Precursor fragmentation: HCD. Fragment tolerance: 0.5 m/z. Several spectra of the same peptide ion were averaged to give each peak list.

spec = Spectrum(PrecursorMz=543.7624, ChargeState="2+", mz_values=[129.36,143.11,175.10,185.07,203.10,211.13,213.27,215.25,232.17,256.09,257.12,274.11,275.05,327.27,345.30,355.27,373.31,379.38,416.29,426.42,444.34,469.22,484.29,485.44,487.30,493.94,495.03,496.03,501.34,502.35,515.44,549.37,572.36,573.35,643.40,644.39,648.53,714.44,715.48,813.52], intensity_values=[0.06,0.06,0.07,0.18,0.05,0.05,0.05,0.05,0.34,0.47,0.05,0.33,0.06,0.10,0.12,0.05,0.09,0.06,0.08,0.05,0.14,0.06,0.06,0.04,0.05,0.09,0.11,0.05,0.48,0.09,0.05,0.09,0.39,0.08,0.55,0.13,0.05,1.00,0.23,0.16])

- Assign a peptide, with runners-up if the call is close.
  #1 DSAVAAAGPDGR (99%)

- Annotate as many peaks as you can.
  185.07 = b2-H2O, 203.10 = b2, 215.25 = y2-NH3, 232.17 = y2, 256.09 = b3-H2O, 274.11 = b3, 345.30 = a4, 355.27 = b4-H2O, 373.31 = b4, 416.29 = a5, 444.34 = y4 or b5, 484.29 = y5-NH3, 487.30 = a6, 501.34 = y5, 502.35 = y5 isotope, 515.44 = b6, 572.36 = y6, 573.35 = y6 isotope, 643.40 = y7, 644.39 = y7 isotope, 714.44 = y8, 715.48 = y8 isotope, 813.52 = y9

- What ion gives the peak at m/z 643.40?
  At m/z 643.40: y7, corresponding to the last 7 residues (AAGPDGR), charge 1+.

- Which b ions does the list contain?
  b2, b3, b4 and b6.

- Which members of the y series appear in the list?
  y2, y5, y6, y7, y8 and y9.

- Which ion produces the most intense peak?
  The peak at m/z 714.44 comes from y8, that is, the last 8 residues (AAAGPDGR), charge 1+.